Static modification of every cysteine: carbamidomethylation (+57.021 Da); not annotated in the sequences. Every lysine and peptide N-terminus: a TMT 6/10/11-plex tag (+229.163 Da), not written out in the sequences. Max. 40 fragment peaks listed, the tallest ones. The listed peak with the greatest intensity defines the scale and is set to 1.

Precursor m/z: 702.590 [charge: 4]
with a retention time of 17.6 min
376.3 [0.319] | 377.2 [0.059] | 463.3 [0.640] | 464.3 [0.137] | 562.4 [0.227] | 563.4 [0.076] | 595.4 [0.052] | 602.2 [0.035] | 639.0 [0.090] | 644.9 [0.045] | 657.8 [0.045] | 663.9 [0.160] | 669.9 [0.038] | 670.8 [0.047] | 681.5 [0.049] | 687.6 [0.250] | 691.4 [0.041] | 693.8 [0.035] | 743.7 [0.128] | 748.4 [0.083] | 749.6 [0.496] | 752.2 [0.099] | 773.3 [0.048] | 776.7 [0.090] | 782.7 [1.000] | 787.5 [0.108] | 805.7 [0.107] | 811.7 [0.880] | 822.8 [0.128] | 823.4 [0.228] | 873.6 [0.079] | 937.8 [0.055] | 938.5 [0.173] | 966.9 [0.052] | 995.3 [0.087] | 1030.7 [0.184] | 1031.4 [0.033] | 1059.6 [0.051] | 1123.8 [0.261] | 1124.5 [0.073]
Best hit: DQGDGEDSRSPEAATEGGAGEVSK
P(correct): 0.99
Matched intensity: 44% | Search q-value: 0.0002 | Protein: Rho GTPase-activating protein 30 (ARHGAP30, Q7Z6I6) | Location: 813-836 | Species: Homo sapiens | Observed mass: 2806.331 Da
Peak annotations: 376.3 (y1) | 377.2 (y1 13C) | 463.3 (y2) | 464.3 (y2 13C) | 562.4 (y3) | 563.4 (y3 13C) | 595.4 (b9^2+) | 639.0 (b10^2+) | 687.6 (b11^2+) | 691.4 (y4) | 748.4 (y5) | 752.2 (b12^2+) | 787.5 (b13^2+) | 822.8 (b14^2+) | 873.6 (b15^2+) | 937.8 (b16^2+) | 995.3 (b18^2+) | 1030.7 (b19^2+) | 1123.8 (b21^2+)

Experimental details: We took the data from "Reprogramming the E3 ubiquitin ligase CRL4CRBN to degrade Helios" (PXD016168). Derived from Homo sapiens. The sample was digested using trypsin. Fragmentation was carried out by CID, with Orbitrap Fusion Lumos as the instrument. Fragments were measured at unit resolution, so match them within 0.5 m/z.